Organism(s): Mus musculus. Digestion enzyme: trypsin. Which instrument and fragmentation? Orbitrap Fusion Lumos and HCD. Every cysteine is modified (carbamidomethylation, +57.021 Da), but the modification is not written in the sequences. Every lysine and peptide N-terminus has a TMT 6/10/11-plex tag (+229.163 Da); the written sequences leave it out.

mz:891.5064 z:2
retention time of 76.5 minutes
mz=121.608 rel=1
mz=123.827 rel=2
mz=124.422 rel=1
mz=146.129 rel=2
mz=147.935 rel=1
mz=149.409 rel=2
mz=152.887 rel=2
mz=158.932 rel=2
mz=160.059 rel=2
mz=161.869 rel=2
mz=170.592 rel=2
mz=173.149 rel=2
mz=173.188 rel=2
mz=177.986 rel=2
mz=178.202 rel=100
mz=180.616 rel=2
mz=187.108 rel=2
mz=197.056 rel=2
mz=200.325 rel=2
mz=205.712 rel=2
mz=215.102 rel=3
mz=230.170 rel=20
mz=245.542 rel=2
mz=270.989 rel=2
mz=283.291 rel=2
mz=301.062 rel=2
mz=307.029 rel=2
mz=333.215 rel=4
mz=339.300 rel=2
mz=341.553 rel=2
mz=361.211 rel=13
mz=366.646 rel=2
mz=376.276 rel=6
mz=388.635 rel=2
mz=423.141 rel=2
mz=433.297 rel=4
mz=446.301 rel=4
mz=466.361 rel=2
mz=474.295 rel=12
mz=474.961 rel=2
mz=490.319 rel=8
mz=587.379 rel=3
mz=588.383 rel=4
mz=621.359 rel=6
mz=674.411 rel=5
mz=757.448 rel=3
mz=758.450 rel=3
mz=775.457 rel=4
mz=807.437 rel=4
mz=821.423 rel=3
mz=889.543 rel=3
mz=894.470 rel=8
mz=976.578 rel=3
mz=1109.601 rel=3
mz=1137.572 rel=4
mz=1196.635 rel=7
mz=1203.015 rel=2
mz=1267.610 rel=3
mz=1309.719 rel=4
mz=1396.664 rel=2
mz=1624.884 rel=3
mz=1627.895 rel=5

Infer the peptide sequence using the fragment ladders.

Precursor m/z 891.5064, charge 2+, neutral mass 1780.998 Da.

In the y series, reading runs from the C-terminus and begins at water plus a proton (19.018):
y1 376.276: +357.258 = K(+229.16)
y2 433.297: +57.021 = G
y3 490.319: +57.022 = G
y4 621.359: +131.040 = M
y5 807.437: +186.078 = W
y6 894.470: +87.033 = S
Remaining mass between the last y ion and MH+: 887.54 = an unread stretch

b ions: N-terminus first, starting mass one proton (1.007):
b1 361.211: +360.204 = M with the terminal +229.16
b2 474.295: +113.084 = L/I
b3 587.379: +113.084 = L/I
b4 674.411: +87.032 = S
b5 775.457: +101.046 = T

Joining the ladders at b 775.457 and y 894.470: 113.09 = L/I

Peptide matched to the spectrum: MILSTISWMGGK, computed mass 1780.999 Da. These steps cannot tell L from I.

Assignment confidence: very strong
Fragment ions: {"y1": 376.276, "y2": 433.297, "y3": 490.319, "y4": 621.359, "y5": 807.437, "y6": 894.470, "b1": 361.211, "b2": 474.295, "b3": 587.379, "b4": 674.411, "b5": 775.457, "b5-H2O": 757.448, "a1": 333.215, "a2": 446.301, "whole tag": 230.170}